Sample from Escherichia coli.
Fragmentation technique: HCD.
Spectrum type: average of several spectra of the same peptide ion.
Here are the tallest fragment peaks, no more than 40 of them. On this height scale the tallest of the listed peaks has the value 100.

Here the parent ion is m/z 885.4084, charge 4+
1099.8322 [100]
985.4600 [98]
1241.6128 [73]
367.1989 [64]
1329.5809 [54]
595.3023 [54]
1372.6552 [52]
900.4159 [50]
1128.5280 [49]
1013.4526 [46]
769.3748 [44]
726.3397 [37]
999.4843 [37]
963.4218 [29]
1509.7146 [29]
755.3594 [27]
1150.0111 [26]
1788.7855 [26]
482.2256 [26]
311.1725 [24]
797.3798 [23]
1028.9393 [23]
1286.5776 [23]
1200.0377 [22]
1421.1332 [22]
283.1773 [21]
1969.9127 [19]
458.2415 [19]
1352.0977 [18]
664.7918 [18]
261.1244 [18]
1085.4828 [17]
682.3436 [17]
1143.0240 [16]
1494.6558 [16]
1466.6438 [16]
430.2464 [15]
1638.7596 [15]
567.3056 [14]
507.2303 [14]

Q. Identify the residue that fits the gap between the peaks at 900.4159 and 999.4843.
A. Gap of 99.0684 observed, consistent with residue mass 99.0684 for valine (V).

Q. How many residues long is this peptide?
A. Length: 31 residues.

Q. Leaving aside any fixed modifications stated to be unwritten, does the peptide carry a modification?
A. No modification to report.

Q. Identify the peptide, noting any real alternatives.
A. LQPGGVFHMATDWEPYAEHMLEVMSSIDGYK
ID confidence: secure

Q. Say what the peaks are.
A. 261.1244: int PY; 311.1725: int PGGV; 367.1989: y3+; 458.2415: int PGGVF; 482.2256: y4+; 595.3023: int PGGVFH; 682.3436: y6+; 755.3594: y13++; 769.3748: y7+; 900.4159: y8+; 985.4600: y17++; 999.4843: y9+; 1099.8322: y29+++; 1128.5280: y10+; 1143.0240: y19++; 1241.6128: y11+; 1286.5776: y22++; 1352.0977: y23++; 1372.6552: y12+; 1509.7146: y13+; 1638.7596: y14+; 1969.9127: y17+

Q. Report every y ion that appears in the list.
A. y3, y4, y6, y7, y8, y9, y10, y11, y12, y13, y14, y17, y19, y22, y23 and y29.

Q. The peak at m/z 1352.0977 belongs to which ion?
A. m/z 1352.0977 is labelled y23++, which refers to the last 23 residues (MATDWEPYAEHMLEVMSSIDGYK), charge 2+.